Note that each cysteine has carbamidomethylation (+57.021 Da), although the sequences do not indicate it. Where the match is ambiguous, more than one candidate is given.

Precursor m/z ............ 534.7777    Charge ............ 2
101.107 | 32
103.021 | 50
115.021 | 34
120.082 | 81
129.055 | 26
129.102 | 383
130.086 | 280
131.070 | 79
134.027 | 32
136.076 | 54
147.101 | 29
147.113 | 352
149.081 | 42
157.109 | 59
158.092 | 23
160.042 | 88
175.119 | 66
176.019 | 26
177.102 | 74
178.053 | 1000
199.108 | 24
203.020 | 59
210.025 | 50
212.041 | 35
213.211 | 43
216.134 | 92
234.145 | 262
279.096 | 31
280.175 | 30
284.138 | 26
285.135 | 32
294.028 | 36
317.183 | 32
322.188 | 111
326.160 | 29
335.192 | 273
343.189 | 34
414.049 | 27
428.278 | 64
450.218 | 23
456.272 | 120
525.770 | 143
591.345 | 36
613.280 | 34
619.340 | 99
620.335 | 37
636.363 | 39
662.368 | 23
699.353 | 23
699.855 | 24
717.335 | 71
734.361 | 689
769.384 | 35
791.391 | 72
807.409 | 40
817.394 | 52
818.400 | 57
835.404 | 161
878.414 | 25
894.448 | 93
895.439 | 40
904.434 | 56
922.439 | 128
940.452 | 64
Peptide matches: {"RWIYDTSK": "confident, 99%"}
Theoretical neutral mass: 1067.5400 Da; Error: +0.8 ppm; Share of listed intensity explained: 58%; Bond coverage: 6 of 7; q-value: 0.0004; Measured neutral mass: 1067.541 Da; Order taken from the database: R1-W2
Peak identities: 101.107 imm(K), 129.102 y1-H2O, 130.086 y1-NH3, 136.076 imm(Y), 147.113 y1, 216.134 y2-H2O, 234.145 y2, 279.096 int YD, 317.183 y3-H2O, 326.160 b2-NH3, 335.192 y3, 343.189 b2, 428.278 a3, 450.218 y4, 456.272 b3, 525.770 precursor-H2O^2+, 591.345 a4, 613.280 y5, 619.340 b4, 717.335 b5-NH3, 734.361 b5, 817.394 b6-H2O, 835.404 b6, 894.448 y7-H2O, 904.434 b7-H2O, 922.439 b7

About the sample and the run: Sample: Homo sapiens. Sample details: treatment: control IgG immunoprecipitation; extract: immunoprecipitate. The peptides result from digestion with trypsin. Instrument used: LTQ Orbitrap Elite. Fragmentation used: HCD.